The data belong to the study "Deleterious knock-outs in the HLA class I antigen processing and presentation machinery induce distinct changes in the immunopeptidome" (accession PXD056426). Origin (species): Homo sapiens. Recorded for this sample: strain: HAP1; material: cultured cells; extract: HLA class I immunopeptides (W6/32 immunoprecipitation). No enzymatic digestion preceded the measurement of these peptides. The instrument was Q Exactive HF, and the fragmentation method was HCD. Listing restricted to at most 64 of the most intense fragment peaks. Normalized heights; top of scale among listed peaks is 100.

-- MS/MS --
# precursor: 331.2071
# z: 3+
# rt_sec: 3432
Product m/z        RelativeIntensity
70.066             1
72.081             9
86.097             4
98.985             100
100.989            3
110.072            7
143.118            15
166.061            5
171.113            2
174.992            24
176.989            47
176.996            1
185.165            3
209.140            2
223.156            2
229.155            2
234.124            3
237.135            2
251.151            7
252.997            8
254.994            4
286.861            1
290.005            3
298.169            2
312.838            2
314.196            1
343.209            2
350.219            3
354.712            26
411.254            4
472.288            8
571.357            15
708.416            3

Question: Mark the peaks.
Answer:
mz,ion
70.066,imm(P)
72.081,imm(V)
86.097,imm(L/I)
110.072,imm(H)
143.118,a2
171.113,b2
350.219,int IHV
354.712,y6^2+
411.254,y7^2+
472.288,y4
571.357,y5
708.416,y6

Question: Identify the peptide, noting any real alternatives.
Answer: GIIHVISRP - firm, 99%

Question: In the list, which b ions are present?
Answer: b2.

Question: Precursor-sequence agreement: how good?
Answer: The computed m/z is 331.2064; the error is therefore +2.0 ppm.

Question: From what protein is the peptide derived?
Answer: Stabilin-2 (STAB2, Q8WWQ8), residues 2437 to 2445.

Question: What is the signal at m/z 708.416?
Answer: The peak at m/z 708.416 comes from y6, that is, the last 6 residues (HVISRP), charge 1+.